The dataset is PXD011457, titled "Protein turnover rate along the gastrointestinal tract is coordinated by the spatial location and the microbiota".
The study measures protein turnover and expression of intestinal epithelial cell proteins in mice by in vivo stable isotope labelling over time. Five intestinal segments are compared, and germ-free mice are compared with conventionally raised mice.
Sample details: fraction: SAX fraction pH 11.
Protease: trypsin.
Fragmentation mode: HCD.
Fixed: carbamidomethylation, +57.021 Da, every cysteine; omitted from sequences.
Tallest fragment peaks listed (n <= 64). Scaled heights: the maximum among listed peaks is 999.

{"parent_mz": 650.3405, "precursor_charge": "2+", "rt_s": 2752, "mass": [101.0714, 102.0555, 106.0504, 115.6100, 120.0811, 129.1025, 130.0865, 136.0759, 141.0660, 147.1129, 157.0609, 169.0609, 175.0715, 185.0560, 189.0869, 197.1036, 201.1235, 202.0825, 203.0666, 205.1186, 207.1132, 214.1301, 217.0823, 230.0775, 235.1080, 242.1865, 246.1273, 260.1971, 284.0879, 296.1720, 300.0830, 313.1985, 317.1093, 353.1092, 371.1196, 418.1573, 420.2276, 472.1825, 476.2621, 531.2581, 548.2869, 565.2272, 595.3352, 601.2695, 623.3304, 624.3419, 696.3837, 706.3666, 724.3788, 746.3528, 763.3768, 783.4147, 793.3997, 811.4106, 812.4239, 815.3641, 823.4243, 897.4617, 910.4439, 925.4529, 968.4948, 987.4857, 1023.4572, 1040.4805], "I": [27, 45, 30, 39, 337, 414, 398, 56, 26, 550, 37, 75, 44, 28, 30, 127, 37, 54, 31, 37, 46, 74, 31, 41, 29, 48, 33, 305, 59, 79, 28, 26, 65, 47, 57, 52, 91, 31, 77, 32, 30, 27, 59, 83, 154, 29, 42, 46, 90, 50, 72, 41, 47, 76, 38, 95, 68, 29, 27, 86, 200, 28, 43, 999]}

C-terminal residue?
It is lysine (K).

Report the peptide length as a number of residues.
11 residues in total.

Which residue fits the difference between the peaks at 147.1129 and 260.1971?
The interval measures 113.0842 and matches leucine or isoleucine (L/I), residue mass 113.0841.

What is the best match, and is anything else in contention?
{"GRVYFTSNDIK": 0.99}

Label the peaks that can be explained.
1040.4805 is b9; 147.1129 is y1; 129.1025 is y1-H2O; 130.0865 is y1-NH3; 120.0811 is imm. F; 260.1971 is y2; 623.3304 is b5; 197.1036 is b2-NH3; 724.3788 is b6; 925.4529 is b8; 296.1720 is b3-NH3; 476.2621 is b4; 811.4106 is b7; 214.1301 is b2; 317.1093 is internal SND; 595.3352 is a5; 136.0759 is imm. Y; 202.0825 is internal SN; 418.1573 is internal TSND; 242.1865 is y2-H2O; 793.3997 is b7-H2O; 706.3666 is b6-H2O; 1023.4572 is b9-NH3; 696.3837 is a6; 230.0775 is internal ND; 783.4147 is a7; 189.0869 is internal TS; 897.4617 is a8; 987.4857 is y8; 313.1985 is b3

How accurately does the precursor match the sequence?
The calculated m/z comes out at 650.3382, for an error of +3.5 ppm.

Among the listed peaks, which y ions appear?
y1, y2 and y8.

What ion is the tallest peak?
Peak at m/z 1040.4805, assigned b9: the first 9 residues (GRVYFTSND), charge 1+.